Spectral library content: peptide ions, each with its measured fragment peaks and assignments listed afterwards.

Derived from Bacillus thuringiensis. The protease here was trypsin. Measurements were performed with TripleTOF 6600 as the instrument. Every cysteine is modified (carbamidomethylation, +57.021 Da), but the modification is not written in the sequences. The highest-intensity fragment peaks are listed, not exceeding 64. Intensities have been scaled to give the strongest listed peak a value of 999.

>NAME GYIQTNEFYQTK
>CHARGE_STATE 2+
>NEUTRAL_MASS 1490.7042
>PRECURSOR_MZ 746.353
110.072 = 182
120.081 = 160 [F immonium]
129.103 = 228 [y1-H2O]
130.077 = 136
131.078 = 158
133.085 = 323
136.074 = 228 [Y immonium]
147.112 = 297 [y1]
159.083 = 434
175.123 = 137
177.112 = 201
178.055 = 158
193.096 = 353 [a2]
210.025 = 592
213.087 = 175
221.093 = 345 [b2]
229.110 = 249
242.151 = 183
243.137 = 137
248.158 = 137 [y2]
251.126 = 137
258.121 = 181
273.122 = 137
291.138 = 505
319.130 = 181
334.175 = 226 [b3]
343.184 = 180
344.138 = 204
358.193 = 181
388.147 = 188
459.277 = 181
494.216 = 158
539.281 = 288 [y4]
562.261 = 372
571.265 = 203 [y9-NH3++]
642.294 = 200
672.336 = 445
686.356 = 209 [y5]
698.274 = 159
714.344 = 228
729.358 = 202
731.400 = 159
732.336 = 139
763.416 = 157
779.383 = 470
785.413 = 234
845.444 = 206
850.413 = 159
857.425 = 213
889.408 = 157
900.449 = 488
929.432 = 398 [y7]
993.493 = 159
1014.492 = 324
1030.486 = 999 [y8]
1035.482 = 480
1060.489 = 570
1141.509 = 456 [y9-NH3]
1158.558 = 319 [y9]
1165.581 = 157
1172.567 = 137
1173.569 = 458
1206.452 = 137
1473.748 = 159
Confidence: 90%

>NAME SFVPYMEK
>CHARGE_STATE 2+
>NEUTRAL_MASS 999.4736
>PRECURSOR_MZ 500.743
116.070 = 13
119.052 = 15
120.081 = 72 [F immonium]
129.102 = 55 [y1-H2O]
130.074 = 23
133.086 = 24
136.074 = 19 [Y immonium]
147.111 = 44 [y1]
159.090 = 15
162.091 = 27
169.136 = 13
178.053 = 67
179.051 = 19
180.049 = 12
197.129 = 15 [VP internal]
201.125 = 39
206.030 = 27
207.113 = 527 [a2]
208.027 = 13
210.025 = 64
211.010 = 29
212.023 = 42
215.129 = 17
219.148 = 15
229.120 = 34
233.127 = 22 [PY-CO internal]
235.107 = 525 [b2]
241.996 = 31
244.000 = 17
258.146 = 18 [y2-H2O]
261.121 = 81 [PY internal]
262.104 = 23
276.157 = 46 [y2]
289.152 = 13
334.167 = 102
340.173 = 13
342.202 = 13
347.142 = 21
351.042 = 12
386.216 = 23
392.161 = 42 [PYM internal]
407.197 = 110 [y3]
424.163 = 13
491.243 = 15
492.259 = 13
521.203 = 79 [PYME internal]
531.288 = 13
533.288 = 17
539.210 = 26
547.297 = 35
570.258 = 90 [y4]
593.281 = 15
620.280 = 14
649.299 = 33 [y5-H2O]
660.392 = 40
667.311 = 999 [y5]
680.352 = 21
748.362 = 25 [y6-H2O]
766.379 = 343 [y6]
766.396 = 17
773.470 = 88
866.446 = 21
902.520 = 17
913.442 = 15 [y7]
Confidence: 99%

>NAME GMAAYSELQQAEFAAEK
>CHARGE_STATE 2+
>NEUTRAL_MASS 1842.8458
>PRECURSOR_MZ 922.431
113.072 = 71
120.081 = 83 [F immonium]
129.102 = 165 [y1-H2O]
136.076 = 83 [Y immonium]
147.112 = 94 [y1]
161.076 = 94 [a2]
178.056 = 118
189.071 = 156 [b2]
210.025 = 999
258.147 = 107 [y2-H2O]
260.107 = 425 [b3]
261.101 = 82
276.153 = 128 [y2]
303.148 = 117 [a4]
331.143 = 309 [b4]
346.134 = 70
347.190 = 176 [y3]
363.168 = 85
378.153 = 70
418.219 = 219
419.184 = 105
424.169 = 73
449.194 = 105
458.164 = 83
466.217 = 152
494.212 = 94 [b5]
505.229 = 70
522.235 = 71
529.203 = 71
563.260 = 75
565.303 = 235 [y5]
673.394 = 82
677.328 = 70
692.291 = 163
694.341 = 213 [y6]
710.279 = 77 [b7]
757.360 = 70 [y13++]
765.381 = 261 [y7]
775.924 = 70
786.358 = 71
823.367 = 71 [b8]
824.400 = 70
873.364 = 97
875.424 = 82 [y8-H2O]
876.399 = 165 [y8-NH3]
893.433 = 344 [y8]
905.436 = 93
951.424 = 74 [b9]
1004.477 = 242 [y9-NH3]
1021.492 = 560 [y9]
1022.511 = 105
1051.492 = 89 [a10]
1075.522 = 82
1079.483 = 71 [b10]
1134.579 = 518 [y10]
1150.554 = 71
1165.554 = 95
1177.498 = 81
1263.637 = 283 [y11]
1277.586 = 94
1332.623 = 169 [y12-H2O]
1350.653 = 878 [y12]
1414.662 = 82
2346.134 = 110
Confidence: 99%

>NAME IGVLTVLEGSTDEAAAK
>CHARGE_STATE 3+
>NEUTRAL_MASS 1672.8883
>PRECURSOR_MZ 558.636
102.055 = 217 [E immonium]
110.074 = 86
120.080 = 424
129.101 = 276 [y1-H2O]
130.083 = 166
133.086 = 198
136.075 = 85
144.081 = 106
147.111 = 206 [y1]
177.114 = 105
191.119 = 222
199.183 = 87
201.127 = 199 [y2-NH3]
210.025 = 248
211.013 = 172
211.166 = 85
212.023 = 162
213.160 = 85
215.135 = 108
219.113 = 86
225.161 = 85
244.130 = 97
249.123 = 85
270.183 = 140 [b3]
276.173 = 86
326.167 = 85
346.994 = 150
353.215 = 139
360.220 = 129 [y4]
361.198 = 99
373.135 = 106
407.192 = 86
452.288 = 243
466.304 = 175 [b5-H2O]
484.314 = 96 [b5]
489.268 = 140 [y5]
500.284 = 86
522.305 = 86
537.370 = 101
565.371 = 284 [b6-H2O]
583.381 = 171 [b6]
604.295 = 279 [y6]
612.308 = 85
652.348 = 85
674.358 = 124
676.372 = 123
696.470 = 112 [b7]
705.341 = 215 [y7]
743.345 = 95
745.411 = 136
789.453 = 107
790.450 = 118
792.378 = 196 [y8]
831.385 = 118 [y9-H2O]
833.485 = 108
849.395 = 999 [y9]
877.478 = 254
904.455 = 136
960.426 = 118 [y10-H2O]
966.548 = 118
978.435 = 362 [y10]
1091.522 = 97 [y11]
1493.771 = 299
1606.861 = 172
Confidence: 99%

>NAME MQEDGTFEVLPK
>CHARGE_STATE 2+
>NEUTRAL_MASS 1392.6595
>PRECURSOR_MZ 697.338
104.053 = 461 [M immonium]
120.081 = 195 [F immonium]
129.105 = 122
136.076 = 200
149.074 = 298
159.091 = 184
175.111 = 111
186.124 = 276
187.136 = 167
210.027 = 242
214.118 = 225
226.153 = 111 [y2-H2O]
229.139 = 110
235.107 = 269
243.082 = 244 [b2-NH3]
244.167 = 725 [y2]
260.107 = 373 [b2]
262.153 = 262
263.107 = 180
264.130 = 122
265.116 = 111
327.204 = 297
346.140 = 133
356.137 = 134
357.253 = 171 [y3]
364.152 = 111
389.160 = 121
500.309 = 835
504.174 = 111 [b4]
543.315 = 349
566.266 = 171
568.263 = 113
597.843 = 225
617.264 = 115
621.279 = 122
622.806 = 166 [y11-H2O++]
631.261 = 110
729.333 = 227
732.428 = 211 [y6]
759.444 = 193
760.328 = 112
771.406 = 181
800.388 = 172
801.372 = 156
833.477 = 144 [y7]
885.494 = 111
890.499 = 177 [y8]
891.449 = 255
902.506 = 189
903.503 = 484
914.399 = 133
915.401 = 307
916.407 = 361
917.394 = 141
985.516 = 167
1005.524 = 352 [y9]
1028.477 = 145
1030.494 = 133
1066.571 = 233
1116.569 = 134 [y10-H2O]
1134.571 = 999 [y10]
1179.653 = 270
1245.597 = 200 [y11-NH3]
1375.664 = 386
Confidence: 99%